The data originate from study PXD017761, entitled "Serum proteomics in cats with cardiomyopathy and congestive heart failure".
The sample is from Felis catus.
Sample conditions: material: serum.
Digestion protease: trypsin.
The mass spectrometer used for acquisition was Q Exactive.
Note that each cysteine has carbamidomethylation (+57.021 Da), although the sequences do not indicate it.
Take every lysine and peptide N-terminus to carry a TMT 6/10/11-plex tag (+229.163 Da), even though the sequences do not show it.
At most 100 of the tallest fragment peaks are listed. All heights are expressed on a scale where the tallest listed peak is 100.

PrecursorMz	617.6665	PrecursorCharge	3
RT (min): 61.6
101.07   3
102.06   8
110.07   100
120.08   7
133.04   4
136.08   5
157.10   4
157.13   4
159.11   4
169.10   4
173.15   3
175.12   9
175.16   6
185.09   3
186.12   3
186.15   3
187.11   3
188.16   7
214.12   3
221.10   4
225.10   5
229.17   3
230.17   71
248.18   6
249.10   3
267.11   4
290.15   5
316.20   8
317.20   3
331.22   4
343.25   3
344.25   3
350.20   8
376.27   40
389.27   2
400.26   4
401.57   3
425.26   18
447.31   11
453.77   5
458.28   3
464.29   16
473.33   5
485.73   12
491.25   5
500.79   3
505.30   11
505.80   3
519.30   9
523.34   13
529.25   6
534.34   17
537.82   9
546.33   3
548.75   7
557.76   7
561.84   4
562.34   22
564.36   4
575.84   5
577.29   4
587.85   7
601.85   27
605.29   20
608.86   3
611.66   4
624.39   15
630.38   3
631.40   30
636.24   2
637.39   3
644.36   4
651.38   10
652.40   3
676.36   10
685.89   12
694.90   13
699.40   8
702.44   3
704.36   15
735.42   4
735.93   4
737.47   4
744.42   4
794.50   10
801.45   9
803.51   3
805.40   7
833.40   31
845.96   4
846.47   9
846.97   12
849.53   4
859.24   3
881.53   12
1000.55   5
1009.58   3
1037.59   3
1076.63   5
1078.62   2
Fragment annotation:
  102.06 imm(E)
  110.07 imm(H)
  120.08 imm(F)
  133.04 imm(C(cam))
  230.17 whole tag
  331.22 b1
  376.27 y1
  485.73 b6^2
  491.25 b2
  500.79 y7-18^2
  523.34 y2
  529.25 b7^2
  548.75 b8-18^2
  557.76 b8^2
  577.29 a3
  605.29 b3
  611.66 prec-18^3
  624.39 y3
  676.36 a4
  704.36 b4
  737.47 y4
  794.50 y5
  805.40 a5
  833.40 b5
  881.53 y6
Matches:
1. TCNVEHSGLTFK, 0.99
Mods: only the fixed ones
Mass error: +0.8 ppm
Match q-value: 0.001
Protein's organism: Felis catus
Measured neutral mass: 1849.978 Da
Cleavage: one end was not made by the enzyme
Order not shown by the fragments: none